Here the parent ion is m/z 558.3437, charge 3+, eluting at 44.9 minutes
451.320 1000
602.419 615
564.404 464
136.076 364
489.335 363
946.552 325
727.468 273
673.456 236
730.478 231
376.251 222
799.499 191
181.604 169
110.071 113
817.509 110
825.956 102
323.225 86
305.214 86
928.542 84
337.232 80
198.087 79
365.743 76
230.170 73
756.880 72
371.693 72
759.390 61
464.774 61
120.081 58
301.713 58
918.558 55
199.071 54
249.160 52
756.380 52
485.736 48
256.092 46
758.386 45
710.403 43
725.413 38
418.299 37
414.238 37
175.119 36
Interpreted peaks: 136.076 -> immonium Y, 305.214 -> whole tag, 376.251 -> b_1, 451.320 -> y_1, 489.335 -> b_2, 564.404 -> y_2, 602.419 -> b_3, 673.456 -> b_4, 727.468 -> y_3, 730.478 -> b_5, 799.499 -> b_6-H2O, 817.509 -> b_6, 918.558 -> a_7, 928.542 -> b_7-H2O, 946.552 -> b_7
Hits:
#1 [TMTpro]-ALLAGSEYLK[TMTpro] 99%
Modifications: a TMTpro tag on the N-terminus and a TMTpro tag on K10; Elemental formula: C65[13C]14H131N13[15N]4O21; Bond coverage: 9 of 9; Taxon: Mus musculus; Precursor neutral mass: 1672.009 Da; Termini: one end was not made by the enzyme

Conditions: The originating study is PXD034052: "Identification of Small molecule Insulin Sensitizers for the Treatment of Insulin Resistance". Sample organism: Mus musculus. Reduction, alkylation, SP3 cleanup, trypsin/Lys-C digestion, TMTpro-16plex labelling, pooling, basic pH reverse-phase fractionation (24 fractions, 12 analysed), stage-tip desalting, LC-MS/MS on Orbitrap Eclipse. Experimental condition: multiplex: pooled TMTpro-16plex channels of mixed experimental conditions. Enzymatic digestion was performed using trypsin. Instrument: Orbitrap Eclipse (fragmentation by HCD).